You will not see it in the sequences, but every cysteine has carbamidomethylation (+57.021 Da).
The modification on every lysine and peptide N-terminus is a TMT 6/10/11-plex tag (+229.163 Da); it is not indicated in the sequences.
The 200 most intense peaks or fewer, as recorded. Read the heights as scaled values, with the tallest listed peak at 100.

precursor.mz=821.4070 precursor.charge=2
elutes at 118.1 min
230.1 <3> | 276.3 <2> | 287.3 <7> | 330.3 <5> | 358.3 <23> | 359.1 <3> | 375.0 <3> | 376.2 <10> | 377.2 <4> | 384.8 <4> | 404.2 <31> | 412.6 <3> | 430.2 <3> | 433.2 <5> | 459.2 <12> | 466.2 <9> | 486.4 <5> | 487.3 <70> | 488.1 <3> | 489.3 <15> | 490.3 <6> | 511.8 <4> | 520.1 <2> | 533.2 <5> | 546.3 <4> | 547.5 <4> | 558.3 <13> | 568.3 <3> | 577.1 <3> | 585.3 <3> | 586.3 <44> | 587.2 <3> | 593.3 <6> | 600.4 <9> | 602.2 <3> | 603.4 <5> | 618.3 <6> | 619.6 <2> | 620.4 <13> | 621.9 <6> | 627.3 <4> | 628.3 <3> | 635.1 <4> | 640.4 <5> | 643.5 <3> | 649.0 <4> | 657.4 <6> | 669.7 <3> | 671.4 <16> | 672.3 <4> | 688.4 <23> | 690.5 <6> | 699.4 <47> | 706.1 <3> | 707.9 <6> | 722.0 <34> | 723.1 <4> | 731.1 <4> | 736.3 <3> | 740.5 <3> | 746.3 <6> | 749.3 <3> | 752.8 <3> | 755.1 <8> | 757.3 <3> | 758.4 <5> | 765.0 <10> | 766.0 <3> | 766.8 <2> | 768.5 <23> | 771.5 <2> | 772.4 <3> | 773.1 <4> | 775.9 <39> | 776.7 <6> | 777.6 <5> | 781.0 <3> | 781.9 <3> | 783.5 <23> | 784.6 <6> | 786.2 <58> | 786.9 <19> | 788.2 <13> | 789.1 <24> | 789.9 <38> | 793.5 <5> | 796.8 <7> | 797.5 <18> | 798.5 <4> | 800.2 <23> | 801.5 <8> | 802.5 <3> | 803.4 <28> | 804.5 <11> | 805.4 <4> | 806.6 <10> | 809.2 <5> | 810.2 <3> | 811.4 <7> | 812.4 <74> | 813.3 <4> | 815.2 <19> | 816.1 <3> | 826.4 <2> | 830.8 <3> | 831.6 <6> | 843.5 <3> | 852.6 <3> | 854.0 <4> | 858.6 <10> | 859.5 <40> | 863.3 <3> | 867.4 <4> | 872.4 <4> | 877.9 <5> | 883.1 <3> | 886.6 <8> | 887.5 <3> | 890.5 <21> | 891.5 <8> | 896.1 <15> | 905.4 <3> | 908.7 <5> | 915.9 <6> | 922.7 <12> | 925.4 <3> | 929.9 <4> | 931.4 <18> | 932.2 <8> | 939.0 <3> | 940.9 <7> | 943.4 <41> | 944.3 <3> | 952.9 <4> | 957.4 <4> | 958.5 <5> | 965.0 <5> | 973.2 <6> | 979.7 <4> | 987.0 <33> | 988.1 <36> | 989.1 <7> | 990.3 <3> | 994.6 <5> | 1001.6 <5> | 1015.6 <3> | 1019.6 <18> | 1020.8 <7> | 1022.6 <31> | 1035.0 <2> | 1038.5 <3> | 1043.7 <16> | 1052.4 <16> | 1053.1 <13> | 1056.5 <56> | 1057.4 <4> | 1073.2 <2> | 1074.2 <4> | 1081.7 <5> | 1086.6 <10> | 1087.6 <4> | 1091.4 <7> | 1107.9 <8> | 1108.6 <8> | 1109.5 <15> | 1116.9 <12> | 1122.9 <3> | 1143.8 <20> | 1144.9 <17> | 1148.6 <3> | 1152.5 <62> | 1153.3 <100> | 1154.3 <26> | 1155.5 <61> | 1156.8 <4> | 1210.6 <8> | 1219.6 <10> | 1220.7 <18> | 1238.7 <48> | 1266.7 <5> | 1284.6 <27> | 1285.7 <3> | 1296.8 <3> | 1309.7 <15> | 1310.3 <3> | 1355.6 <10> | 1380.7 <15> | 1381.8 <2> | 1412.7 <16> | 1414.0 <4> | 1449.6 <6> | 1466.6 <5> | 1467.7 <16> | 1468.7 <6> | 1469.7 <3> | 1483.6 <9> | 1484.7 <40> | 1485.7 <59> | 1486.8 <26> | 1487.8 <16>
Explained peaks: 404.2 (y4) | 533.2 (y5) | 620.4 (y6) | 783.5 (y7) | 943.4 (y8) | 1056.5 (y9) | 1155.5 (y10) | 1284.6 (y11) | 1355.6 (y12) | 358.3 (b2) | 487.3 (b3) | 586.3 (b4) | 699.4 (b5) | 859.5 (b6) | 1022.6 (b7) | 1109.5 (b8) | 1238.7 (b9) | 1309.7 (b10) | 1380.7 (b11) | 1467.7 (b12) | 925.4 (y8-H2O) | 1038.5 (y9-H2O) | 568.3 (b4-H2O) | 1220.7 (b9-H2O) | 330.3 (a2) | 459.2 (a3) | 558.3 (a4) | 671.4 (a5) | 812.4 (precursor-H2O++) | 359.1 (b2 isotope) | 488.1 (b3 isotope) | 587.2 (b4 isotope) | 784.6 (y7 isotope) | 944.3 (y8 isotope) | 1057.4 (y9 isotope) | 1285.7 (y11 isotope) | 1381.8 (b11 isotope) | 1468.7 (b12 isotope)
Call: GAEVLCYSEAASR [near certain]
Modified residues: only the fixed ones; Molecular formula: C66[13C]4H113N18[15N]O24S; Monoisotopic mass: 1640.8031 Da; Precursor mass error: -2.2 ppm; Intensity explained: 34%; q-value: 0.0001; Protein match: Metalloreductase STEAP4 (Steap4, Q4V8K1); Protein positions: 61-73; Protein's organism: Rattus norvegicus; Measured neutral mass: 1640.799 Da; Order not fixed by the main ion series: none

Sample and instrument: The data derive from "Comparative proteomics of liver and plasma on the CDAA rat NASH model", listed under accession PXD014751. The sample was prepared from Rattus norvegicus. Digestion enzyme: trypsin. Instrument: Orbitrap Fusion Lumos; fragmentation: CID. The fragment scans are low resolution (about ±0.5 m/z).